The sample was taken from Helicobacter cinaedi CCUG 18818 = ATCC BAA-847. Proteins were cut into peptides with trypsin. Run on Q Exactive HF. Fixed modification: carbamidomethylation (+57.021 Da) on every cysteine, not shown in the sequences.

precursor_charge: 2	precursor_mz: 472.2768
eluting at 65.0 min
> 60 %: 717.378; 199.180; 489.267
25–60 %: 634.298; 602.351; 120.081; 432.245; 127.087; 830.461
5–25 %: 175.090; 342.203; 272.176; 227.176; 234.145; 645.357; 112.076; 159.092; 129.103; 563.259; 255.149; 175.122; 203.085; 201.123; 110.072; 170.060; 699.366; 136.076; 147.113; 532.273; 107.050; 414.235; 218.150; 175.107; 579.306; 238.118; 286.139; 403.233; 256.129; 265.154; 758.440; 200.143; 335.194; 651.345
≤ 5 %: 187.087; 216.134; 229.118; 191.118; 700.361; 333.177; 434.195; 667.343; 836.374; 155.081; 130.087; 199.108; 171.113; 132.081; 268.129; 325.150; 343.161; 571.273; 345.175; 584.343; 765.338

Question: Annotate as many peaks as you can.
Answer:
147.113	y1
234.145	y2
335.194	y3
432.245	y4
489.267	y5
602.351	y6
717.378	y7
830.461	y8
227.176	b2
342.203	b3
129.103	y1-H2O
130.087	y1-NH3
216.134	y2-H2O
414.235	y4-H2O
584.343	y6-H2O
699.366	y7-H2O
199.180	a2
127.087	internal GP-CO
155.081	internal GP
171.113	internal LG
199.108	internal PT
201.123	internal LD-CO
229.118	internal LD
238.118	internal GPT-H2O
256.129	internal GPT
286.139	internal DLG
343.161	internal GPTS

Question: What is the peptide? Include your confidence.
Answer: LLDLGPTSK (99%)
Likely also present: WILAQDAK [z=2] - y2 218.150, y3 333.177, y5 532.273, y6 645.357, y7 758.440